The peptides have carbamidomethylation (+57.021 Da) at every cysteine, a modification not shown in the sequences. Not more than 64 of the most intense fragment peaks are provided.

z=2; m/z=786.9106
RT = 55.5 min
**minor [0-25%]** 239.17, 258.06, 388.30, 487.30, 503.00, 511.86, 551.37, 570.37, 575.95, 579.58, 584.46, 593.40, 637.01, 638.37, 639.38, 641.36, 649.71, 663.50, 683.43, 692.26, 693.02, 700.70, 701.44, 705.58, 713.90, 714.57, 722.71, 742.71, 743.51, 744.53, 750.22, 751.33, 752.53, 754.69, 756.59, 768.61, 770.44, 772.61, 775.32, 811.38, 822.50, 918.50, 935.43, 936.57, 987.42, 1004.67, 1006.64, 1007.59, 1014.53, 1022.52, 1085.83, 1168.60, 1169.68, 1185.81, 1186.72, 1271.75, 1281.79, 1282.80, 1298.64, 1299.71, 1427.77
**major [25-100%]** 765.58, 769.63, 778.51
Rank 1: [Carbamyl]-EQHERVLSYIQK
How sure: good
Also possible: nothing close
PTMs: carbamylation on the N-terminus; Monoisotopic mass: 1571.8056 Da; Mass error: +0.7 ppm; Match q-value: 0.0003; From protein: Putative aldehyde dehydrogenase DhaS (dhaS, O34660); Taxon: Bacillus subtilis; Stretches of unproven order: E1-Q2, H3-E4, R5-V6
Fragment assignments:
m/z 935.43: b7
m/z 1298.64: b10
m/z 638.37: y5
m/z 511.86: b8^2
m/z 918.50: b7-17
m/z 1299.71: b10 M+1
m/z 551.37: y4
m/z 713.90: b11^2
m/z 593.40: b9^2
m/z 751.33: y6
m/z 1006.64: y8
m/z 1022.52: b8
m/z 1168.60: b9-17
m/z 258.06: y2-17
m/z 388.30: y3
m/z 936.57: b7 M+1
m/z 637.01: y10^2
m/z 822.50: b6
m/z 1007.59: y8 M+1
m/z 639.38: y5 M+1

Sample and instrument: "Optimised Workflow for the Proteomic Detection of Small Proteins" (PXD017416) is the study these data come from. The sample comes from Bacillus subtilis subsp. subtilis str. 168. Recorded for this sample: strain: 168 trp+; material: cells; extract: Lys-C digest; method: LTQ Orbitrap Elite, CID. Spectra were acquired by CID fragmentation. The fragment scans are low resolution (about ±0.5 m/z).